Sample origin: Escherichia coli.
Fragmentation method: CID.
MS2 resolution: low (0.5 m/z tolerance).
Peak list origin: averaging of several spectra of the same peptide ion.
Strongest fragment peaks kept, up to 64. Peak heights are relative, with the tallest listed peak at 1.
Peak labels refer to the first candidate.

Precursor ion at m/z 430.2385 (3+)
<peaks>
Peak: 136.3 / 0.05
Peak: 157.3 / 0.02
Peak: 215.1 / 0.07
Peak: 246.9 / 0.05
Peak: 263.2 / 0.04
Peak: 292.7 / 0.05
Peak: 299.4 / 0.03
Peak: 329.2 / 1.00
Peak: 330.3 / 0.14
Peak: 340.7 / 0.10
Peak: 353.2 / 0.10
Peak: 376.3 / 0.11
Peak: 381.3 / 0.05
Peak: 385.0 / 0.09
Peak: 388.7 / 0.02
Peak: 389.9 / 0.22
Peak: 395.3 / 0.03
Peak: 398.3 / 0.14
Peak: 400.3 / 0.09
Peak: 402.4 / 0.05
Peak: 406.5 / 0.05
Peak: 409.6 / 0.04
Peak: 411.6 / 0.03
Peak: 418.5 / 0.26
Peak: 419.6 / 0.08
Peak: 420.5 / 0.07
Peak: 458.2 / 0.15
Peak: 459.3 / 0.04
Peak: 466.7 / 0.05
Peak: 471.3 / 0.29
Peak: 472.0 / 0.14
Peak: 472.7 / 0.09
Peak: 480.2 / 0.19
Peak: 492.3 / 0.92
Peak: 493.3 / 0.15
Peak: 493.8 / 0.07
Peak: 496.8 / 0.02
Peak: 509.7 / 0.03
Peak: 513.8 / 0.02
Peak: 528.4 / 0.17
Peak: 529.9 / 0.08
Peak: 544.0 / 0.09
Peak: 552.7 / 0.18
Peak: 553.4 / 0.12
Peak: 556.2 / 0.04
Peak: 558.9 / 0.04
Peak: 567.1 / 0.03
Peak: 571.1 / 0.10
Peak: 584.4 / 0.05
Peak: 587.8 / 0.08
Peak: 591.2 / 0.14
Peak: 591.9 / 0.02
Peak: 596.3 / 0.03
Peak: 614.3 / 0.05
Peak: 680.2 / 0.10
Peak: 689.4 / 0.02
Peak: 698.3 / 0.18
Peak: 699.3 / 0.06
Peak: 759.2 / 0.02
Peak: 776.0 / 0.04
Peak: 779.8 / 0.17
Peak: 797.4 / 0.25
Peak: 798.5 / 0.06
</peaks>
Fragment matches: 492.3 -> y4 | 591.2 -> y5 | 353.2 -> y6 2+ | 552.7 -> y11 2+ | 400.3 -> b5 | 471.3 -> b6 | 584.4 -> b7 | 292.7 -> b7 2+ | 698.3 -> b8 | 797.4 -> b9 | 215.1 -> y2-NH3 | 340.7 -> b8-H2O 2+ | 329.2 -> y3 or b4 | 472.0 -> b10-H2O 2+ or y9-H2O 2+ | 493.3 -> y4 isotope | 699.3 -> b8 isotope | 798.5 -> b9 isotope
Interpretation: ALSGAALNVYPGR (secure)
PTMs: none; Molecular formula: C57H93N17O17; Organism: Escherichia coli